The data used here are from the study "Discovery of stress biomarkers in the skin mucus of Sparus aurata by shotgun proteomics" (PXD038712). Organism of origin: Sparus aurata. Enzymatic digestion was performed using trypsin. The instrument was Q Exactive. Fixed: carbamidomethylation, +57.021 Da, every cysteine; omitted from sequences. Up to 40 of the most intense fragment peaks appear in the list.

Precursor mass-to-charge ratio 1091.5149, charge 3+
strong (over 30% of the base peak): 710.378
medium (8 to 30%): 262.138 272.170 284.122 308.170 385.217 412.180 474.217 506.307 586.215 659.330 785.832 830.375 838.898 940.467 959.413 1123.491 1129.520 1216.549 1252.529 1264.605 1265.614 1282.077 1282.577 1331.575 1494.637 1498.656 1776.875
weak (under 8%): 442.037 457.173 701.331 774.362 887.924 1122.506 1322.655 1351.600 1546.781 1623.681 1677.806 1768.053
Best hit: RVEPLDPPEGSSPGEQVFVEGYEN[+0.9840]GKPDDK - strong
Formula: C142H214N36O53
Monoisotopic mass: 3271.5157 Da
Mass error: +2.2 ppm
Bond coverage: 11 of 29
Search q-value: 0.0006
From protein: Tyrosine--tRNA ligase (YARS1, A0A671U9R7)
Position in protein: 479-508
Protein's organism: Sparus aurata
Order not fixed by the main ion series: R1-E3, P4-D6, P7-S12, P13-V17, G21-E23, G25-K26, P27-D28, D29-K30
Assignments: 262.138 [y2], 284.122 [int. PEG], 385.217 [b3], 412.180 [int. PGEQ], 474.217 [y4], 659.330 [y6], 701.331 [b14-NH3 2+], 710.378 [b6], 774.362 [y7], 887.924 [b17 2+], 1123.491 [y10], 1252.529 [y11], 1264.605 [b12], 1265.614 [b12 isotope], 1282.077 [y24 2+], 1282.577 [y24 2+ isotope], 1351.600 [y12], 1498.656 [y13]